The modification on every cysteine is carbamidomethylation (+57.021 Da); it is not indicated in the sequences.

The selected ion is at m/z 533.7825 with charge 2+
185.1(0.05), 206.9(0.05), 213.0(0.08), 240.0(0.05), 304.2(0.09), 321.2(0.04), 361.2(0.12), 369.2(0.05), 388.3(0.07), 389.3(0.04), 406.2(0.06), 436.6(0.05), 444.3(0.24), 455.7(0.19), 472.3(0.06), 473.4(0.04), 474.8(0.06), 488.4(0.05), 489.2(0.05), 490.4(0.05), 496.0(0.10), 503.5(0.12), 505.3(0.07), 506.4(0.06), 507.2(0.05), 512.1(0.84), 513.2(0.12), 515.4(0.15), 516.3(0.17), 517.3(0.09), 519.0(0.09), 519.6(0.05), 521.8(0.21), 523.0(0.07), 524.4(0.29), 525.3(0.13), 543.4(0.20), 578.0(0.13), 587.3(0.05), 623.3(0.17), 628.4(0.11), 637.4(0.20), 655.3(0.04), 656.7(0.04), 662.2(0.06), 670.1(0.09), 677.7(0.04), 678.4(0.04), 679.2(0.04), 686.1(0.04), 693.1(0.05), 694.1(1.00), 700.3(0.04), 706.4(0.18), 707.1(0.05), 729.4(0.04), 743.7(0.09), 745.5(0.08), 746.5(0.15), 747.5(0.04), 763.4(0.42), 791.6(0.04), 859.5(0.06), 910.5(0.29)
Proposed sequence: [Carbamyl]-LFGYVPAEK
P(correct): 0.85
Mods: carbamylation on the N-terminus; Chemical formula: C51H75N11O14; Precursor mass error: +0.9 ppm; Bonds covered: 6 of 8; Source protein: Probable metallo-hydrolase YhfI (yhfI, O07607); Position in protein: 43-51; Taxon: Bacillus subtilis
Peak identities:
y4 444.3
y5 543.4
y6 706.4
y7 763.4
y8 910.5
y8^2+ 455.7
b2 304.2
b3 361.2
b4 524.4
b5 623.3
b7 791.6
y7-NH3 746.5
b4 M+1 525.3
y7-NH3 M+1 747.5

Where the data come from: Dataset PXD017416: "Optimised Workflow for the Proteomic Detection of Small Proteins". The analysed material came from Bacillus subtilis subsp. subtilis str. 168. Sample conditions: strain: 168 trp+; material: cells; extract: Lys-C digest; method: LTQ Orbitrap Elite, CID. Fragmented using CID. The fragment scans are low resolution (about ±0.5 m/z).